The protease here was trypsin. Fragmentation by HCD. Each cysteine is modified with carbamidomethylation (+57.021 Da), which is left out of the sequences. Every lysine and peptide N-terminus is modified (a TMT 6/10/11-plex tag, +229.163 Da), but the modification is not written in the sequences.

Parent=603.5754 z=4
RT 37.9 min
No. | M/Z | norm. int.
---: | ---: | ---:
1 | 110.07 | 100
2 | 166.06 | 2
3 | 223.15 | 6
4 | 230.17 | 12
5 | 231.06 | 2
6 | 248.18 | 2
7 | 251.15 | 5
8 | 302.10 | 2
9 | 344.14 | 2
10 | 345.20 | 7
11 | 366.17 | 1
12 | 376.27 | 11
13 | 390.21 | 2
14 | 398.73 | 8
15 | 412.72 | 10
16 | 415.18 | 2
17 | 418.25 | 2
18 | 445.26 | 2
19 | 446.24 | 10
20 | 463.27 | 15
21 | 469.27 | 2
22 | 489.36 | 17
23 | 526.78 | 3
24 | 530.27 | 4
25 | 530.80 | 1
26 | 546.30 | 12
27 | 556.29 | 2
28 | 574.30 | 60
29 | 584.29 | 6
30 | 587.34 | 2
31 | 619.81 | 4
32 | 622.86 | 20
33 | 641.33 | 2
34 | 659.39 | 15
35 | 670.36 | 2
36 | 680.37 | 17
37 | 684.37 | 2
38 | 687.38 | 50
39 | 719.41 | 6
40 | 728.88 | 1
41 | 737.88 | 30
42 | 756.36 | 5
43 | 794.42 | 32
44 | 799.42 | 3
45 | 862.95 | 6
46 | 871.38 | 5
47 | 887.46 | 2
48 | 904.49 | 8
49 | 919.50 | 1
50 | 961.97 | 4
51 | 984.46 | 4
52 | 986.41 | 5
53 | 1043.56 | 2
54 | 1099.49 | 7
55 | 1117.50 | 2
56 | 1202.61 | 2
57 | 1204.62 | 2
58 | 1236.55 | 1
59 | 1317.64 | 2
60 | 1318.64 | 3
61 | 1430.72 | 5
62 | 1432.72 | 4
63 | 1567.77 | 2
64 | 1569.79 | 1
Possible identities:
1. DTQLHLDDALRGQDDLK - 50%
2. DTQLHLDDAIRGQDDLK - 50%
Mass alone cannot separate the I and L versions.
Neutral mass: 2410.272 Da
Peak assignments (best match): immonium H 110.07, b3 574.30, b4 687.38, y12++ 794.42, y11++ 737.88, y9++ 622.86, y2 489.36, y10++ 680.37, a4 659.39, a3 546.30, whole tag 230.17, y1 376.27, b5++ 412.72, b2 446.24, y6 904.49, b1 345.20, y13++ 862.95, b8++ 584.29, int(LH-CO) 223.15, y4 719.41, int(LH) 251.15, b9++ 619.81, b15++ 961.97, b7++ 526.78, int(LDD) 344.14, a2 418.25, int(DDA) 302.10, int(LDDA) 415.18, b3-H2O 556.29, y7-NH3 1043.56, y8++ 587.34, y6-NH3 887.46, b4-NH3 670.36, b6++ 469.27, int(DD) 231.06, int(HLD) 366.17, y11-H2O++ 728.88, y7++ 530.80, y14++ 919.50